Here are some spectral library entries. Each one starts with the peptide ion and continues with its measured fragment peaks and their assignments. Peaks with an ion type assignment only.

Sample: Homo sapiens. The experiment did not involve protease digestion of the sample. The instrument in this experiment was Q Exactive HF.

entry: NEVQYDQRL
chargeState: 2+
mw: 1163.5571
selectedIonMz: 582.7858
mz: [84.0450, 86.0972, 87.0561, 88.0400, 102.0556, 136.0761, 216.0986, 226.0829, 244.0934, 343.1617, 416.2628, 531.2903, 694.3541, 805.3937, 822.4129, 921.4813]
intensity: [12, 25, 9, 11, 11, 23, 31, 16, 69, 28, 44, 18, 69, 16, 100, 80]
ion: ["imm E-H2O", "imm L/I", "a1", "imm D", "imm E", "imm Y", "a2", "b2-H2O", "b2", "b3", "y3", "y4", "y5", "y6-NH3", "y6", "y7"]
Confidence in the match: 0.99